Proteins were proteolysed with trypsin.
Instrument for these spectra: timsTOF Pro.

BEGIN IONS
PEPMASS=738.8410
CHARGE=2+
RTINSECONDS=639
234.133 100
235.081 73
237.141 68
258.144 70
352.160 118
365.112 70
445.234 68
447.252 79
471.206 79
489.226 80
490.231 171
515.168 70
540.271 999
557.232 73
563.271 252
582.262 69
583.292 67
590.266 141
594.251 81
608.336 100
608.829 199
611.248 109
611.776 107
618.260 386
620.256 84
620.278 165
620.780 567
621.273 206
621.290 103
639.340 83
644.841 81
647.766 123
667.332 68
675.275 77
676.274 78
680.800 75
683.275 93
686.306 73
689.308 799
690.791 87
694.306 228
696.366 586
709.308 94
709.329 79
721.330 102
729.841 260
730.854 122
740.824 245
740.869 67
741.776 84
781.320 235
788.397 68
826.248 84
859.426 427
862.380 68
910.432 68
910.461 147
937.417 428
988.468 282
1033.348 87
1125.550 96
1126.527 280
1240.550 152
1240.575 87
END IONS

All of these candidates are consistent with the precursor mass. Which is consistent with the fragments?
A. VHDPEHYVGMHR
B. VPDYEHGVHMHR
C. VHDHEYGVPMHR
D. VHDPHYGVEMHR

C, which is VHDHEYGVPMHR. Matching b and y ions: 6 for A, 1 for B, 14 for C and 5 for D.

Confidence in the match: 99%
Peak identities:
b3 352.160
b4-18 471.206
b4 489.226
y4 540.271
y9^2 563.271
a5 590.266
y10-18^2 611.776
b5 618.260
y10^2 620.780
y5 639.340
y11-17^2 680.800
y11^2 689.308
y6 696.366
parent-18^2 729.841
b6 781.320
y7 859.426
b8 937.417
y8 988.468
y10 1240.550